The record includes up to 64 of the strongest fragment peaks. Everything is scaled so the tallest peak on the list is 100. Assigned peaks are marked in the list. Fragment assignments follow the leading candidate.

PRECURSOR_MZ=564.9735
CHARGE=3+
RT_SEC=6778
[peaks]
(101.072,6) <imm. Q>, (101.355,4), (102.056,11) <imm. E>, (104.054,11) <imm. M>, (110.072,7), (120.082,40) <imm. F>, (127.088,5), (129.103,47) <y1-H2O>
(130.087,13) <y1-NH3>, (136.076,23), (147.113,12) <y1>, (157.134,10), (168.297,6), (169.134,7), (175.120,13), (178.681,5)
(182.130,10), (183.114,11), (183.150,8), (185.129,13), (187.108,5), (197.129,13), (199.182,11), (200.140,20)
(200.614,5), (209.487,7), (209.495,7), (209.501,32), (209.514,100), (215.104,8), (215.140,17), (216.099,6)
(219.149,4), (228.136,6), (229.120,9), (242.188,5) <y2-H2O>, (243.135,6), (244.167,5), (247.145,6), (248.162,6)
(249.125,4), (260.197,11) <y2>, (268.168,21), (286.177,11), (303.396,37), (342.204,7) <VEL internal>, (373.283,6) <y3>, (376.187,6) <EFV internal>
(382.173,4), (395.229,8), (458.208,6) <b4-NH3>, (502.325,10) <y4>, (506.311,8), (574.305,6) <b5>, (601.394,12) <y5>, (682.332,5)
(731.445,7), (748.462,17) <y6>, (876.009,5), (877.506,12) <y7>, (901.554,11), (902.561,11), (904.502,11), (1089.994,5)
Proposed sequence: KMSQVNQEFVELIK 99%
Elemental formula: C75H125N19O23S; Monoisotopic mass: 1691.8916 Da; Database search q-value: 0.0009; Source protein: Probable cytochrome P450 12a5, mitochondrial (Cyp12a5, Q9VE01); Location: 177-190; Species: Drosophila melanogaster; Observed mass: 1691.899 Da

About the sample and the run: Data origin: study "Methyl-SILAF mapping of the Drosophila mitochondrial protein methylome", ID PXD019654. The biological material was derived from Drosophila melanogaster. Digested with trypsin. Ion dissociation was performed by HCD.